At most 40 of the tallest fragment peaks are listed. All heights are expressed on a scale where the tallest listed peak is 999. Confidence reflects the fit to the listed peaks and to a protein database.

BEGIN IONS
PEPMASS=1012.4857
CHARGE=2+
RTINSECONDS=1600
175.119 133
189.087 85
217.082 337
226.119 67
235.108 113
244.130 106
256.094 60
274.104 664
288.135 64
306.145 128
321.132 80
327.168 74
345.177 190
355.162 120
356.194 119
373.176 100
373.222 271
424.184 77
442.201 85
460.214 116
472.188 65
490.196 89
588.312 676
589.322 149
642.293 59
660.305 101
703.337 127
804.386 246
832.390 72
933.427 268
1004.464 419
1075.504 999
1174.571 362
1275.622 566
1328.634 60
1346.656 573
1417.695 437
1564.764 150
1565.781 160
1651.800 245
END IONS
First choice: SEGVSFAATVAAETDSQPTR, 99%
Modified residues: none; Monoisotopic mass: 2022.9494 Da; Intensity explained: 89%; Backbone bonds with an ion: 16 of 19; Source protein: Putative TonB-dependent receptor (NITMOv2_0554, A0A0K2G7T3); Position in protein: 135-154; Order taken from the database: S1-E2, S16-Q17, P18-T19
Annotated peaks:
175.119: y1
373.222: y3
588.312: y5
703.337: y6
804.386: y7
933.427: y8
1004.464: y9
1075.504: y10
1174.571: y11
1275.622: y12
1346.656: y13
1417.695: y14
1564.764: y15
1651.800: y16
217.082: b2
274.104: b3
373.176: b4
356.194: y3-17
256.094: b3-18
355.162: b4-18
660.305: b7-18
832.390: b9-18
189.087: a2
345.177: a4
226.119: int(QP)
235.108: int(SF)
244.130: int(GVS)
288.135: int(SFA-18)
306.145: int(SFA)
327.168: int(QPT)

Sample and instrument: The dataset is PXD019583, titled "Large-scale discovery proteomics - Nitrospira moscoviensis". Sample organism: Nitrospira moscoviensis. Conditions of this sample: strain: M-1; genome: NZ_CP011801.1; material: cells; medium: NOB mineral salts medium with nitrite; setting: membrane bioreactor, steady state; extract: membrane protein fraction (DDM solubilised). Protease used: trypsin. The instrument used was Q Exactive.